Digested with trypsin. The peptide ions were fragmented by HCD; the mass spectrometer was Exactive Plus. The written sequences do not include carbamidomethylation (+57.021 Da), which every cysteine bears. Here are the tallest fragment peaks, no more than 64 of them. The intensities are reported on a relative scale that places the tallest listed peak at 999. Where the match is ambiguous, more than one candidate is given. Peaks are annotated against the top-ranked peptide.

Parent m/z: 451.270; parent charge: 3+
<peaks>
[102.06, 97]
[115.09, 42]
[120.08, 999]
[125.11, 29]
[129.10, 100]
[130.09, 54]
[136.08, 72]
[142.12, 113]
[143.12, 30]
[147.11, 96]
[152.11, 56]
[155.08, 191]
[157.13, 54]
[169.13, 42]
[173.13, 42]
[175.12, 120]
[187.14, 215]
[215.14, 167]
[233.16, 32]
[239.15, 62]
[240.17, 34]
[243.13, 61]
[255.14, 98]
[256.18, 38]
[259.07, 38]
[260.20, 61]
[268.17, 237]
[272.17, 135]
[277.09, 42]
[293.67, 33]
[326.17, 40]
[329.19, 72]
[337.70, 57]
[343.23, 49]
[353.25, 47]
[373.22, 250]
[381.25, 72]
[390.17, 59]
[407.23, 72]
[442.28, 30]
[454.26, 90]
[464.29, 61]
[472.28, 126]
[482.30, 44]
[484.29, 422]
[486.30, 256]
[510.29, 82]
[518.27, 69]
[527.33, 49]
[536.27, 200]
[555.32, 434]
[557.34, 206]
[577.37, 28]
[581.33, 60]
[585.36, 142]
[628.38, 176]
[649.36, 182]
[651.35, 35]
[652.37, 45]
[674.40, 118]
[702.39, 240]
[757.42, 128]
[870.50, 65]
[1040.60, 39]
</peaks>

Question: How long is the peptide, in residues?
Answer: It contains 13 residues.

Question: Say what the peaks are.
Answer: immonium E = 102.06, y1 = 175.12, a2 = 187.14, b2 = 215.14, y2-NH3 = 255.14, internal-PGL = 268.17, y2 = 272.17, y3 = 373.22, internal-PGLL = 381.25, b5-H2O = 464.29, b5 = 482.30, y4 = 486.30, internal-PGLLE = 510.29, y5 = 557.34, b6-H2O = 577.37, internal-PGLLEA = 581.33, y6 = 628.38, y7 = 757.42, y8 = 870.50, y10 = 1040.60

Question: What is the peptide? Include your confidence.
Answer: LTPGLLEAAITPR
Conf.: 99%
Probably mixed in: VRIDAFLEM[Oxidation]IK, charge 3, m/z 450.92; its peaks: y1 = 147.11, b2 = 256.18, y2 = 260.20, y3 = 407.23, b4 = 484.29, y4 = 536.27, b5 = 555.32, y5 = 649.36, b6 = 702.39